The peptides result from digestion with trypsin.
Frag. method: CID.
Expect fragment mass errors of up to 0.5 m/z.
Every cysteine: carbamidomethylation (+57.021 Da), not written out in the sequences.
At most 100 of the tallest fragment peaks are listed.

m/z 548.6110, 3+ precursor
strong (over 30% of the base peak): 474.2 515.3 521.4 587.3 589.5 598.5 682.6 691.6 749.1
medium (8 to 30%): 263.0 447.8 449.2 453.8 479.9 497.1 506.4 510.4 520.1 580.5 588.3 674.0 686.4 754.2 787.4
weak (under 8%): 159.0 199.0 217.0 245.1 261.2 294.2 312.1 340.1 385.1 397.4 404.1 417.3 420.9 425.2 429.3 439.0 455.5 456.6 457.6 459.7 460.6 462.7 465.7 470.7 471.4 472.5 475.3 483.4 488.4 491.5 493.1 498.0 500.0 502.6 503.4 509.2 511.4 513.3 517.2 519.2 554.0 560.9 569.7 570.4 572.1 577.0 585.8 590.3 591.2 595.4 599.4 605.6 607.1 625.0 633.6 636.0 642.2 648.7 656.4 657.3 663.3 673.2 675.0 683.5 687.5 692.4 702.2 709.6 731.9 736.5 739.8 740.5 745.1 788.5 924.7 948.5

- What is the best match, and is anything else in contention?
  M(+15.99)DWGTLHTVIGGVNK (near certain)

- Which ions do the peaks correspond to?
  159.0 is imm. W, 261.2 is y2, 263.0 is b2, 417.3 is y4, 449.2 is b3, 453.8 is y9-H2O++, 474.2 is y5, 475.3 is y5 isotope, 479.9 is b8++, 510.4 is y10-H2O++, 587.3 is y6, 588.3 is y6 isotope, 589.5 is y12-H2O++, 598.5 is y12++, 686.4 is y7, 687.5 is y7 isotope, 691.6 is y13++, 749.1 is y14++, 787.4 is y8, 788.5 is y8 isotope

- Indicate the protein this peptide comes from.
  Gap junction beta-6 protein (Gjb6, P70689, Mus musculus), residues 1 to 15 (other genes whose proteins hold it: 1).

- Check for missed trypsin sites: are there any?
  It has none.

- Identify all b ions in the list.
  b2, b3 and b8.

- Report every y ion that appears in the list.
  y2, y4, y5, y6, y7, y8, y12, y13 and y14.